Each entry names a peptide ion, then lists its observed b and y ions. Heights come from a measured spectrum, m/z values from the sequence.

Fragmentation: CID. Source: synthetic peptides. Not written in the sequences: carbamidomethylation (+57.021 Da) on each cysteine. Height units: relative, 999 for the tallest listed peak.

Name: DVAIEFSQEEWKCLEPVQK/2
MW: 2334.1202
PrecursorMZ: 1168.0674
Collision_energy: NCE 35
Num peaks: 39
374.2398 16 y3
399.2238 32 b4
471.2926 999 y4
528.2664 69 b5
594.3157 10 y9^2+
600.3351 144 y5
658.8370 16 y10^2+
675.3348 107 b6
713.4192 100 y6
723.3583 1 y11^2+
762.3668 47 b7
787.3876 34 y12^2+
830.9036 28 y13^2+
873.4499 612 y7
890.4254 87 b8
904.4378 334 y14^2+
932.9247 28 b15^2+
968.9591 111 y15^2+
981.4511 36 b16^2+
1001.5448 512 y8
1019.4680 178 b9
1025.5011 286 y16^2+
1061.0197 374 y17^2+
1095.0146 34 b18^2+
1110.5540 462 y18^2+
1148.5106 174 b10
1187.6241 423 y9
1316.6667 410 y10
1334.5900 320 b11
1445.7094 321 y11
1462.6849 57 b12
1573.7679 136 y12
1622.7156 92 b13
1660.7999 317 y13
1735.7996 212 b14
1807.8684 162 y14
1864.8422 991 b15
1936.9109 131 y15
1961.8949 3 b16

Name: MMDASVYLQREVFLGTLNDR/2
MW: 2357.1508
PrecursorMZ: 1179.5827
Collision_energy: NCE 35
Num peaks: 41
378.1152 4 b3
404.1888 6 y3
449.1523 4 b4
517.2729 10 y4
536.1843 3 b5
582.3064 2 y10^2+
598.2836 2 b10^2+
618.3206 12 y5
635.2527 1 b6
660.3569 5 y11^2+
675.3420 49 y6
712.3391 2 b12^2+
724.3862 8 y12^2+
785.8733 5 b13^2+
788.4261 41 y7
798.3161 8 b7
842.4153 5 b14^2+
862.4600 18 y14^2+
911.4001 2 b8
921.4499 1 b16^2+
935.4945 61 y8
955.5101 14 y16^2+
991.0287 999 y17^2+
1034.5629 72 y9
1039.4587 9 b9
1048.5422 54 y18^2+
1114.0624 16 y19^2+
1163.6055 53 y10
1195.5598 16 b10
1319.7067 3 y11
1324.6024 50 b11
1423.6708 37 b12
1447.7653 1 y12
1570.7393 40 b13
1683.8234 46 b14
1723.9126 2 y14
1740.8447 11 b15
1841.8925 5 b16
1910.0131 2 y16
1954.9766 6 b17
1981.0502 1 y17

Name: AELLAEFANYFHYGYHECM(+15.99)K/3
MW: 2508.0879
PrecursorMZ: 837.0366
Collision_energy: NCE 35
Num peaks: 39
292.1143 1 y4^2+
294.1482 13 y2
314.1711 379 b3
360.6438 21 y5^2+
427.2551 185 b4
442.1755 7 y6^2+
454.1789 52 y3
470.6862 91 y7^2+
498.2922 130 b5
552.2179 83 y8^2+
583.2214 59 y4
620.7473 85 y9^2+
627.3348 139 b6
694.2816 253 y10^2+
720.2803 88 y5
774.4033 142 b7
775.8132 150 y11^2+
785.3723 25 b13^2+
813.8830 111 b14^2+
832.8347 1 y12^2+
845.4404 23 b8
868.3532 999 y13^2+
883.3437 28 y6
895.4147 14 b15^2+
940.3652 92 y7
959.4833 29 b9
1028.4655 68 b17^2+
1103.4285 110 y8
1122.5466 65 b10
1181.9984 20 b19^2+
1219.5326 14 y19^2+
1240.4874 62 y9
1269.6150 17 b11
1387.5558 28 y10
1406.6740 22 b12
1550.6191 4 y11
1569.7373 4 b13
1626.7587 2 b14
1664.6621 1 y12

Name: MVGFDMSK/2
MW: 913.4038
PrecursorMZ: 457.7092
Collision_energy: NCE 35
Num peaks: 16
147.1128 11 y1
231.1162 244 b2
234.1448 7 y2
240.6098 4 y4^2+
288.1376 17 b3
314.1440 3 y5^2+
365.1853 36 y3
392.1889 12 y7^2+
435.2061 29 b4
480.2122 22 y4
550.2330 17 b5
627.2807 25 y5
681.2735 5 b6
684.3021 999 y6
768.3055 7 b7
783.3705 114 y7

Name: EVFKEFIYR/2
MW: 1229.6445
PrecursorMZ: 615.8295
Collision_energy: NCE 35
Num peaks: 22
175.1190 16 y1
229.1183 60 b2
317.1658 1 b5^2+
338.1823 137 y2
364.1923 1 y5^2+
376.1867 25 b3
428.2398 165 y6^2+
447.2420 2 b7^2+
451.2664 143 y3
501.7740 668 y7^2+
504.2816 25 b4
528.7737 4 b8^2+
551.3082 187 y8^2+
598.3348 677 y4
633.3243 43 b5
727.3774 999 y5
780.3926 16 b6
855.4723 311 y6
893.4767 23 b7
1002.5407 226 y7
1056.5400 25 b8
1101.6091 1 y8

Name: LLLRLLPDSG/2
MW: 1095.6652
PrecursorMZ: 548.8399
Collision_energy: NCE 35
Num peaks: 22
163.0713 4 y2
227.1754 16 b2
278.0983 5 y3
305.2260 1 b5^2+
340.2595 8 b3
361.7680 2 b6^2+
375.1510 712 y4
379.2138 4 y7^2+
410.2944 22 b7^2+
467.8078 23 b8^2+
488.2351 50 y5
492.2979 26 y9^2+
496.3606 36 b4
511.3239 134 b9^2+
601.3192 8 y6
609.4446 43 b5
722.5287 999 b6
757.4203 9 y7
819.5815 8 b7
870.5043 49 y8
934.6084 31 b8
983.5884 6 y9

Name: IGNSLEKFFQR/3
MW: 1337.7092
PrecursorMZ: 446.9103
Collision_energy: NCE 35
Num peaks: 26
152.0924 1 y2^2+
171.1128 46 b2
175.1190 7 y1
225.6266 2 y3^2+
285.1557 16 b3
299.1608 27 y4^2+
303.1775 23 y2
363.2083 30 y5^2+
371.7083 3 b7^2+
372.1878 13 b4
427.7296 49 y6^2+
450.2459 10 y3
518.7767 7 b9^2+
527.7877 139 y8^2+
582.8060 1 b10^2+
584.8091 330 y9^2+
597.3143 48 y4
613.3198 999 y10^2+
614.3144 779 b6
725.4093 10 y5
742.4094 9 b7
854.4519 5 y6
889.4778 3 b8
967.5359 1 y7
1036.5463 1 b9
1054.5680 1 y8

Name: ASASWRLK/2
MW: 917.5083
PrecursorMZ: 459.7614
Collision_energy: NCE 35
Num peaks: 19
147.1128 80 y1
159.0764 138 b2
230.1135 28 b3
260.1969 102 y2
301.6923 25 y4^2+
317.1456 86 b4
330.1666 32 b6^2+
345.2083 228 y5^2+
380.7269 999 y6^2+
386.7086 62 b7^2+
416.2980 308 y3
424.2429 537 y7^2+
503.2249 31 b5
602.3773 524 y4
659.3260 167 b6
689.4093 626 y5
760.4464 405 y6
772.4100 300 b7
847.4785 47 y7

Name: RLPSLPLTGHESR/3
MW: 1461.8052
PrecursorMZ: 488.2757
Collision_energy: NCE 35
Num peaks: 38
175.1190 10 y1
184.1263 6 b3^2+
196.1004 1 y3^2+
262.1510 175 y2
264.6299 127 y4^2+
270.1924 20 b2
284.1843 17 b5^2+
293.1406 77 y5^2+
332.7107 325 b6^2+
343.6645 139 y6^2+
367.2452 2 b3
389.2527 17 b7^2+
391.1936 116 y3
400.2065 18 y7^2+
439.7766 209 b8^2+
448.7329 524 y8^2+
454.2773 131 b4
468.2873 19 b9^2+
505.2749 10 y9^2+
528.2525 178 y4
548.7909 2 y10^2+
567.3613 999 b5
585.2739 403 y5
597.3173 36 y11^2+
601.3380 158 b11^2+
644.8541 26 b12^2+
653.8593 44 y12^2+
664.4141 6 b6
686.3217 524 y6
777.4981 154 b7
799.4057 106 y7
878.5458 58 b8
896.4584 93 y8
935.5673 41 b9
1009.5425 1 y9
1072.6262 1 b10
1096.5746 1 y10
1193.6273 2 y11

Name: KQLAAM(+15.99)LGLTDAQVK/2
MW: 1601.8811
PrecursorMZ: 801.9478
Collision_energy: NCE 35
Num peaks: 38
246.1812 65 y2
257.1608 51 b2
370.2449 124 b3
374.2398 46 y3
415.2336 23 b8^2+
416.2322 44 y8^2+
441.2820 178 b4
445.2769 694 y4
471.7757 33 b9^2+
512.3191 221 b5
522.2995 31 b10^2+
546.2919 28 y10^2+
560.3038 215 y5
579.8130 76 b11^2+
581.8105 38 y11^2+
615.3315 96 b12^2+
617.3290 16 y12^2+
659.3545 165 b6
661.3515 434 y6
679.3608 178 b13^2+
728.8951 609 b14^2+
737.9003 463 y14^2+
772.4386 491 b7
774.4356 462 y7
829.4600 73 b8
831.4570 999 y8
942.5441 178 b9
944.5411 638 y9
1043.5918 116 b10
1091.5765 387 y10
1158.6188 708 b11
1162.6136 462 y11
1229.6559 102 b12
1233.6508 383 y12
1346.7349 405 y13
1357.7144 210 b13
1456.7828 160 b14
1474.7933 95 y14

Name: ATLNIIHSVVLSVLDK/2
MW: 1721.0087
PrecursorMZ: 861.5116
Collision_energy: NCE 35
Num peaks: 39
262.1397 35 y2
286.1761 3 b3
375.2238 138 y3
400.2191 77 b4
425.7427 13 b8^2+
474.2922 75 y4
475.2769 26 b9^2+
480.2922 8 y9^2+
513.3031 166 b5
524.8111 21 b10^2+
548.8217 62 y10^2+
561.3243 228 y5
581.3531 68 b11^2+
605.3637 33 y11^2+
624.8691 15 b12^2+
626.3872 82 b6
674.4034 215 b13^2+
674.4083 215 y6
718.9272 153 y13^2+
763.4461 260 b7
773.4767 212 y7
775.4692 283 y14^2+
788.4589 24 b15^2+
825.9931 62 y15^2+
850.4781 90 b8
872.5452 115 y8
949.5466 132 b9
959.5771 528 y9
1048.6150 257 b10
1096.6361 999 y10
1161.6990 253 b11
1209.7201 806 y11
1248.7311 68 b12
1322.8042 82 y12
1347.7994 48 b13
1436.8472 55 y13
1460.8835 72 b14
1549.9312 13 y14
1575.9105 99 b15